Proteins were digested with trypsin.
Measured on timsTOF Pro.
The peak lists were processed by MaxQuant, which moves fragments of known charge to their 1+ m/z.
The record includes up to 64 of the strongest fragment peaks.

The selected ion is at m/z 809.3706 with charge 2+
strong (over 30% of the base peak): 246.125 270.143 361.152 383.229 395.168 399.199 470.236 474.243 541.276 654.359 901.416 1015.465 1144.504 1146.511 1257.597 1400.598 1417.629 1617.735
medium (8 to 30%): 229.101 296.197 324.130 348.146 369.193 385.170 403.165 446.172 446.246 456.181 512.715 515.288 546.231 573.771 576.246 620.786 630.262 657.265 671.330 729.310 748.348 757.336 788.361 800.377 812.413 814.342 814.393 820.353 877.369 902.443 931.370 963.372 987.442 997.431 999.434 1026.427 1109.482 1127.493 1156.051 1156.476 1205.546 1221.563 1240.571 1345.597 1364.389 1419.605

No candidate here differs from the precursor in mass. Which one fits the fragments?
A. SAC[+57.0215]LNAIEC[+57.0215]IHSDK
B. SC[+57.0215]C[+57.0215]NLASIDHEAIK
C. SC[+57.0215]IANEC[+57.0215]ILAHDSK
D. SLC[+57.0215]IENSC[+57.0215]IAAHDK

Selected: D, SLC[+57.0215]IENSC[+57.0215]IAAHDK.

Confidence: confident
Peak labels: 399.199 y3 | 470.236 y4 | 541.276 y5 | 654.359 y6 | 814.393 y7 | 901.416 y8 | 1015.465 y9 | 1144.504 y10 | 1257.597 y11 | 1417.629 y12 | 361.152 b3 | 474.243 b4 | 1127.493 y10-NH3 | 1240.571 y11-NH3 | 620.786 y11-NH3(2+) | 1400.598 y12-NH3 | 757.336 y13-NH3(2+) | 446.246 a4 | 800.377 p-H2O(2+) | 1617.735 p | 324.130 int AHD | 395.168 int AAHD | 403.165 int C[+57.0215]IE